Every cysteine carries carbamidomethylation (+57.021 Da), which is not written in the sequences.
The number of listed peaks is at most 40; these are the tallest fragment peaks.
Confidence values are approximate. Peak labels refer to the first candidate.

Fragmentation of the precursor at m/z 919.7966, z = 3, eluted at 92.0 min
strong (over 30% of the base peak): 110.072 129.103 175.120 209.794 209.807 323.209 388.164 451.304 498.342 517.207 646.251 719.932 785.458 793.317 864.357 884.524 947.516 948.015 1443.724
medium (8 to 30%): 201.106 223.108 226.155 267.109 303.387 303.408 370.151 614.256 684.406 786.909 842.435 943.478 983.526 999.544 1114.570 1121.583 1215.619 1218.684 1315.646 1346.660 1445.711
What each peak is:
175.12 y1
498.34 y4
684.41 y6
785.46 y7
884.52 y8
999.54 y9
1114.57 y10
1215.62 y11
1346.66 y12
1443.72 y13
947.52 y17++
388.16 b3
517.21 b4
646.25 b5
793.32 b6
864.36 b7
370.15 b3-H2O
223.11 a2
226.16 internal PK
267.11 internal HE
323.21 internal PPK
451.30 internal PPKK
110.07 imm H
948.02 y17++ isotope
Proposed sequence: SYHEEFAPPKKPMTDDVTGEPLIR (confidence 99%)
Chemical formula: C123H189N31O39S
Monoisotopic mass: 2756.3480 Da
Backbone bonds with an ion: 15 of 23
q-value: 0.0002
Organism: Drosophila melanogaster
Neutral mass: 2756.368 Da
Order taken from the database: S1-H3, P8-K11, G19-E20, P21-I23

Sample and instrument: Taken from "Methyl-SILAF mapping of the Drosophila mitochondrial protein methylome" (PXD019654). Source species: Drosophila melanogaster. Cleavage enzyme: trypsin. Precursors were fragmented using HCD.